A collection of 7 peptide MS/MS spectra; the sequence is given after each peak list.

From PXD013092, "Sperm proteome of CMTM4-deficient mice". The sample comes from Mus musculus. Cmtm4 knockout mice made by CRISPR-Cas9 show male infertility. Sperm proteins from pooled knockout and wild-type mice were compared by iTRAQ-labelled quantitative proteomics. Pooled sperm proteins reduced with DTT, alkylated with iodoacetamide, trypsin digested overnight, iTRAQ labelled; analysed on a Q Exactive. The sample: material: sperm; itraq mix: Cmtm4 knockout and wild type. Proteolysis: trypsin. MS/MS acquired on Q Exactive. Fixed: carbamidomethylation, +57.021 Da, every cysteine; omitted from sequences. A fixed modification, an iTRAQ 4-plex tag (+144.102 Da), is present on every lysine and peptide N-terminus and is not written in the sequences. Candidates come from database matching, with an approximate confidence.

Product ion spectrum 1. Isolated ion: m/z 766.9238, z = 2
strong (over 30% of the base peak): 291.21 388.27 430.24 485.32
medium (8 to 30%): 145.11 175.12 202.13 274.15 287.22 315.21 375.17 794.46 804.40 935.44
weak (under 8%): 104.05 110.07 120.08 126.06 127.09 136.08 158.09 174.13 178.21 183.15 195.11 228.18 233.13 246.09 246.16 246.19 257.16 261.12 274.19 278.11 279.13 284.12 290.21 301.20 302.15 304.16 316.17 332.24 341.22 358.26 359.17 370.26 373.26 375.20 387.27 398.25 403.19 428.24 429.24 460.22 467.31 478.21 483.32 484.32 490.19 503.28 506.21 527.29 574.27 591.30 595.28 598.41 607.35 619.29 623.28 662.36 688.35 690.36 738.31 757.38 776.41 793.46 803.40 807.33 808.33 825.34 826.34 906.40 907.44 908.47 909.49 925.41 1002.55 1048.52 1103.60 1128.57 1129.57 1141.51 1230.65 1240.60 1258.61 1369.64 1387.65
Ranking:
1) GLDPYNMLPPK (99%)
Monoisotopic mass: 1531.8312 Da; Bond coverage: 10 of 10; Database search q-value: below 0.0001; Order not fixed by the main ion series: none
Fragment ions:
- 291.21: y1
- 388.27: y2
- 485.32: y3
- 598.41: y4
- 1103.60: y8
- 202.13: b1
- 315.21: b2
- 430.24: b3
- 527.29: b4
- 690.36: b5
- 804.40: b6
- 935.44: b7
- 1048.52: b8
- 274.19: y1-NH3
- 370.26: y2-H2O
- 467.31: y3-H2O
- 174.13: a1
- 287.22: a2
- 662.36: a5
- 776.41: a6
- 907.44: a7
- 195.11: internal PP
- 233.13: internal PY-CO
- 246.09: internal NM
- 261.12: internal PY
- 278.11: internal YN
- 359.17: internal NML
- 375.17: internal PYN
- 490.19: internal DPYN
- 506.21: internal PYNM
- 619.29: internal PYNML
- 104.05: imm M
- 136.08: imm Y
- 145.11: cleaved tag

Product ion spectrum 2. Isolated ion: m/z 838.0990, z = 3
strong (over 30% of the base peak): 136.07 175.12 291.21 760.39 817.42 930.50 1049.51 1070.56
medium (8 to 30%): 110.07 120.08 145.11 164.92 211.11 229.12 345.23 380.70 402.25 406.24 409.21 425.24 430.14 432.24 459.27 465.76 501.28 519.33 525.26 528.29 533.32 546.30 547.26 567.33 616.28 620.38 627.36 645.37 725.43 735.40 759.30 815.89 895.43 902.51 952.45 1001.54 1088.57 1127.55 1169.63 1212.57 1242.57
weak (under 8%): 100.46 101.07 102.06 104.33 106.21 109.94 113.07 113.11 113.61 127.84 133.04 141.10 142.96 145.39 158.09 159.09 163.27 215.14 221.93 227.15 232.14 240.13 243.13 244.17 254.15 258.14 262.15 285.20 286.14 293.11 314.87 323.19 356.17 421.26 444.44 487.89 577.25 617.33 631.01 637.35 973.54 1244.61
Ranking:
1) SINSVDGLASVLYPGCDTLDK (99%)
Monoisotopic mass: 2511.2770 Da; Bond coverage: 19 of 20; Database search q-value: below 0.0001; Source protein: Fatty acid CoA ligase Acsl3 (Acsl3, Q9CZW4); Order not fixed by the main ion series: V11-L12
Fragment ions:
- 291.21: y1
- 406.24: y2
- 519.33: y3
- 620.38: y4
- 735.40: y5
- 895.43: y6
- 952.45: y7
- 1049.51: y8
- 525.26: y8(2+)
- 1212.57: y9
- 232.14: b1
- 345.23: b2
- 459.27: b3
- 546.30: b4
- 645.37: b5
- 760.39: b6
- 817.42: b7
- 930.50: b8
- 1001.54: b9
- 1088.57: b10
- 528.29: b4-H2O
- 627.36: b5-H2O
- 1070.56: b10-H2O
- 1169.63: b11-H2O
- 902.51: a8
- 973.54: a9
- 215.14: internal TL
- 229.12: internal LD
- 240.13: internal ASV-H2O
- 258.14: internal ASV
- 430.14: internal PGCD
- 133.04: imm C(cam)
- 136.07: imm Y
- 145.11: cleaved tag

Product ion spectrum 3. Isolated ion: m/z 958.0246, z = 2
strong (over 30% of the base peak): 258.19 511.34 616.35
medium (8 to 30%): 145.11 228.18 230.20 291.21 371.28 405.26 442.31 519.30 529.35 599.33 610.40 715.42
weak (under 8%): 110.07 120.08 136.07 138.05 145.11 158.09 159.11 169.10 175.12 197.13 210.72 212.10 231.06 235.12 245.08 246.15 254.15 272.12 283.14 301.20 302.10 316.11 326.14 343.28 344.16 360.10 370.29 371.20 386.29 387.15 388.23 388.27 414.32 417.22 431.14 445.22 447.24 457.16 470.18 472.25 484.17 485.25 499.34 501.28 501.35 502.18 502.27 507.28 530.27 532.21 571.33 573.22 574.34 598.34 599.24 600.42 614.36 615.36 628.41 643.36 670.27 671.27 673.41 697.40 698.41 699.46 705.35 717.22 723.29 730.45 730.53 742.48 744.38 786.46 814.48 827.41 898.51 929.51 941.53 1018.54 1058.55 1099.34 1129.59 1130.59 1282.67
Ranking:
1) LIASVADDEAAVPNNK (99%)
Monoisotopic mass: 1914.0302 Da; Bond coverage: 15 of 15; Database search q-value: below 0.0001; Source protein: L-lactate dehydrogenase B chain (Ldhb, P16125); Order not fixed by the main ion series: none
Fragment ions:
- 291.21: y1
- 405.26: y2
- 519.30: y3
- 616.35: y4
- 715.42: y5
- 786.46: y6
- 258.19: b1
- 371.28: b2
- 442.31: b3
- 529.35: b4
- 628.41: b5
- 699.46: b6
- 814.48: b7
- 929.51: b8
- 1058.55: b9
- 1129.59: b10
- 388.23: y2-NH3
- 502.27: y3-NH3
- 598.34: y4-H2O
- 599.33: y4-NH3
- 511.34: b4-H2O
- 610.40: b5-H2O
- 230.20: a1
- 343.28: a2
- 414.32: a3
- 501.35: a4
- 600.42: a5
- 197.13: internal VP
- 212.10: internal PN
- 231.06: internal DD
- 245.08: internal DE
- 272.12: internal EAA
- 302.10: internal ADD
- 316.11: internal DEA
- 326.14: internal PNN
- 360.10: internal DDE
- 387.15: internal DEAA
- 431.14: internal ADDE
- 145.11: cleaved tag
- 1130.59: b10 M+1

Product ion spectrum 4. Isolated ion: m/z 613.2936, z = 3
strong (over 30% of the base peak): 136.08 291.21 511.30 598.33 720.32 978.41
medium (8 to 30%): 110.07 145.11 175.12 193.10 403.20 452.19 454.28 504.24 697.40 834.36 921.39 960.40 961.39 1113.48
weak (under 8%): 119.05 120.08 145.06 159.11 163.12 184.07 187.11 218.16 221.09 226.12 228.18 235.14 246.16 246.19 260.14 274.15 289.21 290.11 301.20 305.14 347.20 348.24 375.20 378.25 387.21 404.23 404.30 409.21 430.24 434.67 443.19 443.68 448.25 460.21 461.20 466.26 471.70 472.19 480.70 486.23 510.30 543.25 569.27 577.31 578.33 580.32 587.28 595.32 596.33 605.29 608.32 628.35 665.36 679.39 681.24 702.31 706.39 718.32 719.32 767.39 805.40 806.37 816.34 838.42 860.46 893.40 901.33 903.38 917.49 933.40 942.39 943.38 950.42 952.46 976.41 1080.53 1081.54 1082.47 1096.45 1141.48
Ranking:
1) EETTDNSGYVSGYK (99%)
Monoisotopic mass: 1836.8621 Da; Bond coverage: 13 of 13; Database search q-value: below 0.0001; Source protein: Tubulin polymerization-promoting protein family member 2 (Tppp2, Q0P5Y3); Order not fixed by the main ion series: none
Fragment ions:
- 291.21: y1
- 454.28: y2
- 511.30: y3
- 598.33: y4
- 697.40: y5
- 860.46: y6
- 917.49: y7
- 274.15: b1
- 403.20: b2
- 504.24: b3
- 605.29: b4
- 720.32: b5
- 834.36: b6
- 921.39: b7
- 978.41: b8
- 1141.48: b9
- 580.32: y4-H2O
- 679.39: y5-H2O
- 486.23: b3-H2O
- 587.28: b4-H2O
- 702.31: b5-H2O
- 903.38: b7-H2O
- 960.40: b8-H2O
- 961.39: b8-NH3
- 246.16: a1
- 375.20: a2
- 806.37: a6
- 893.40: a7
- 950.42: a8
- 1113.48: a9
- 145.06: internal SG
- 159.11: internal VS-CO
- 187.11: internal VS
- 193.10: internal GY-CO
- 221.09: internal GY
- 136.08: imm Y
- 145.11: cleaved tag

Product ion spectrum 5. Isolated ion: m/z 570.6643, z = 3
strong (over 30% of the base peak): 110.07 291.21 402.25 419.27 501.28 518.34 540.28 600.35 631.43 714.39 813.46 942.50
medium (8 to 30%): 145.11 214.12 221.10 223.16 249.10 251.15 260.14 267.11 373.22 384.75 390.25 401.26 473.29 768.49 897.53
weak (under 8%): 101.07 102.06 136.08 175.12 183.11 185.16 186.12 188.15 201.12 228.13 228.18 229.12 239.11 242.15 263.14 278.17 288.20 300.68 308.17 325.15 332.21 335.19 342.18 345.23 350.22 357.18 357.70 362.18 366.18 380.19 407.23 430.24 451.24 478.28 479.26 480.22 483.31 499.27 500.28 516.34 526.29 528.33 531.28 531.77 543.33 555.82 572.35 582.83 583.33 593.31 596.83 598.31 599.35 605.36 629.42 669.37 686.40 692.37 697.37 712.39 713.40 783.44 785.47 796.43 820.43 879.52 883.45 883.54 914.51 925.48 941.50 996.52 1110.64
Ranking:
1) DLQVNVEHLVQK (99%)
Monoisotopic mass: 1708.9716 Da; Bond coverage: 11 of 11; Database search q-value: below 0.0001; Source protein: ATP-dependent 6-phosphofructokinase, muscle type (Pfkm, P47857); Order not fixed by the main ion series: none
Fragment ions:
- 291.21: y1
- 419.27: y2
- 518.34: y3
- 631.43: y4
- 768.49: y5
- 384.75: y5(2+)
- 897.53: y6
- 1110.64: y8
- 555.82: y8(2+)
- 605.36: y9(2+)
- 260.14: b1
- 373.22: b2
- 501.28: b3
- 600.35: b4
- 714.39: b5
- 813.46: b6
- 942.50: b7
- 540.28: b8(2+)
- 596.83: b9(2+)
- 401.26: y2-H2O
- 402.25: y2-NH3
- 879.52: y6-H2O
- 583.33: b4-NH3
- 697.37: b5-NH3
- 796.43: b6-NH3
- 925.48: b7-NH3
- 531.28: b8-H2O(2+)
- 531.77: b8-NH3(2+)
- 345.23: a2
- 473.29: a3
- 572.35: a4
- 686.40: a5
- 785.47: a6
- 914.51: a7
- 186.12: internal VN-CO
- 201.12: internal VE-CO
- 214.12: internal VN
- 223.16: internal HL-CO
- 228.13: internal QV
- 229.12: internal VE
- 239.11: internal EH-CO
- 242.15: internal LQ
- 249.10: internal EH-H2O
- 251.15: internal HL
- 267.11: internal EH
- 342.18: internal QVN
- 350.22: internal HLV
- 362.18: internal EHL-H2O
- 366.18: internal VEH
- 380.19: internal EHL
- 478.28: internal HLVQ
- 479.26: internal VEHL
- 480.22: internal NVEH
- 101.07: imm Q
- 102.06: imm E
- 110.07: imm H
- 145.11: cleaved tag

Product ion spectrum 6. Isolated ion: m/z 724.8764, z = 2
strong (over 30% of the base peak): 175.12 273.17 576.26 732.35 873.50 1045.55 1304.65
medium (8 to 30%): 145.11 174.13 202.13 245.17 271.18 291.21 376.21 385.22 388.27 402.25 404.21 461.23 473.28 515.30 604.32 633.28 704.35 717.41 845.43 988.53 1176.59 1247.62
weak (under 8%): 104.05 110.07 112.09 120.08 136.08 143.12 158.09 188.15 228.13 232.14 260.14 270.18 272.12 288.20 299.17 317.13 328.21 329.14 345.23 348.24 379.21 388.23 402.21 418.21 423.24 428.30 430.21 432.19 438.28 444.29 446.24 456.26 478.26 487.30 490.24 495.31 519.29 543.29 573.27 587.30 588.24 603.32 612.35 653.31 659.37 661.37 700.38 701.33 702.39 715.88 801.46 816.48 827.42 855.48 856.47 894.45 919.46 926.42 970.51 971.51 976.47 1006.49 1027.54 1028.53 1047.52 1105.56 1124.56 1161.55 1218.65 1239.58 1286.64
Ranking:
1) GAMGDGVLMAGGIR (99%)
Monoisotopic mass: 1447.7397 Da; Bond coverage: 13 of 13; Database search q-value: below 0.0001; Order not fixed by the main ion series: none
Fragment ions:
- 175.12: y1
- 288.20: y2
- 345.23: y3
- 402.25: y4
- 473.28: y5
- 604.32: y6
- 717.41: y7
- 816.48: y8
- 873.50: y9
- 988.53: y10
- 1045.55: y11
- 1176.59: y12
- 1247.62: y13
- 202.13: b1
- 273.17: b2
- 404.21: b3
- 461.23: b4
- 576.26: b5
- 633.28: b6
- 732.35: b7
- 845.43: b8
- 976.47: b9
- 1161.55: b12
- 158.09: y1-NH3
- 271.18: y2-NH3
- 385.22: y4-NH3
- 456.26: y5-NH3
- 587.30: y6-NH3
- 700.38: y7-NH3
- 856.47: y9-NH3
- 970.51: y10-H2O
- 971.51: y10-NH3
- 1027.54: y11-H2O
- 1028.53: y11-NH3
- 827.42: b8-H2O
- 174.13: a1
- 245.17: a2
- 376.21: a3
- 704.35: a7
- 715.88: parent-H2O(2+)
- 228.13: internal GGI
- 270.18: internal GVL
- 272.12: internal DGV
- 299.17: internal AGGI
- 317.13: internal MAGG
- 329.14: internal GDGV
- 104.05: imm M
- 112.09: imm R-NH3
- 145.11: cleaved tag

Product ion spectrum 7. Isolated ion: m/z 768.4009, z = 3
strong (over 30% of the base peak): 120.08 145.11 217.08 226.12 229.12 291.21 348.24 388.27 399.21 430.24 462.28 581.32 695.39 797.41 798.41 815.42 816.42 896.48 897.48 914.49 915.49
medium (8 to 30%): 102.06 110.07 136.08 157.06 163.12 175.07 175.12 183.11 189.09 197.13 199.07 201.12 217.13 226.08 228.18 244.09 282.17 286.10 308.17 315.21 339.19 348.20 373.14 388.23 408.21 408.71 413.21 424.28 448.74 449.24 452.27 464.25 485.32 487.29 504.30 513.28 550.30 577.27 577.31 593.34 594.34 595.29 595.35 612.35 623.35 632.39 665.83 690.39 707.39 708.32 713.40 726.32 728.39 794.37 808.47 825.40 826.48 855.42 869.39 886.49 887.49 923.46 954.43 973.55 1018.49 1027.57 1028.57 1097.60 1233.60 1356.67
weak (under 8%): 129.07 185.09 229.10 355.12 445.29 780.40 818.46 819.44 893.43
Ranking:
1) HMPIPQVPQIYPEEVPER (90%)
Monoisotopic mass: 2302.1902 Da; Bond coverage: 9 of 17; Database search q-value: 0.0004; Source protein: Cilia- and flagella-associated protein 44 (Cfap44, E9Q5M6); Order not fixed by the main ion series: P5-Q6, P8-I10, P12-E17
Fragment ions:
- 175.12: y1
- 855.42: y7
- 1018.49: y8
- 1356.67: y11
- 728.39: y12(2+)
- 897.48: y15(2+)
- 282.17: b1
- 413.21: b2
- 623.35: b4
- 595.35: a4
- 102.06: imm E
- 110.07: imm H
- 136.08: imm Y
- 145.11: cleaved tag